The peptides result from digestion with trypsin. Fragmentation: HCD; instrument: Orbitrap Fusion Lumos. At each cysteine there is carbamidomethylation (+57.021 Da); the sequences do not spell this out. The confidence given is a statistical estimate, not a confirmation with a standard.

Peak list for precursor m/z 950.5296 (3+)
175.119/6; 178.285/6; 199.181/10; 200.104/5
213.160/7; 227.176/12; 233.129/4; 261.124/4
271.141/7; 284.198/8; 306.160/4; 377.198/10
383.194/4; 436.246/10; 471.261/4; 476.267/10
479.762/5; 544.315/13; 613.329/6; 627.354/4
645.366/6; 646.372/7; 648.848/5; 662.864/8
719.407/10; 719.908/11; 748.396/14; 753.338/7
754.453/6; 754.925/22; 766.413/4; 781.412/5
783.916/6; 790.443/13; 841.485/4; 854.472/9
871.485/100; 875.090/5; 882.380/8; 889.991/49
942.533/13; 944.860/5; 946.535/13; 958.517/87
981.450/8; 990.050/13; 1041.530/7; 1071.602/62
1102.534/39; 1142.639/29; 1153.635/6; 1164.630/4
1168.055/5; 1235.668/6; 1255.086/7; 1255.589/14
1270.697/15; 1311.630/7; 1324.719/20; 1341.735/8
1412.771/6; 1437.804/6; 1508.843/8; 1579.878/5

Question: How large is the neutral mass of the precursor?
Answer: 2848.567 Da, the result of (m/z minus 1.00728) times 3.

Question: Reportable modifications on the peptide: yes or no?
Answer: Nope.

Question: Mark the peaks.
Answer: 175.119 = y1; 306.160 = y2; 377.198 = y3; 476.267 = y4; 646.372 = y6; 871.485 = y8; 436.246 = y8^2; 958.517 = y9; 479.762 = y9^2; 1071.602 = y10; 1142.639 = y11; 1270.697 = y12; 1341.735 = y13; 1412.771 = y14; 1153.635 = y23^2; 213.160 = b2; 284.198 = b3; 544.315 = b5; 754.453 = b7; 841.485 = b8; 942.533 = b9; 1324.719 = b13; 1437.804 = b14; 1508.843 = b15; 1579.878 = b16; 662.864 = y13-NH3^2; 754.925 = y15-NH3^2; 944.860 = prec-NH3^3; 200.104 = int. AQ; 233.129 = int. PY-CO; 261.124 = int. PY; 271.141 = int. AAQ; 383.194 = int. PVAD; 471.261 = int. PYPL

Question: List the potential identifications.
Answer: VIAPYPLSTPVADIAAQALSPQGIVAMR
Est. probability: 0.99

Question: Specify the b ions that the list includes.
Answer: b2, b3, b5, b7, b8, b9, b13, b14, b15 and b16.

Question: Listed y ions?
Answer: y1, y2, y3, y4, y6, y8, y9, y10, y11, y12, y13, y14 and y23.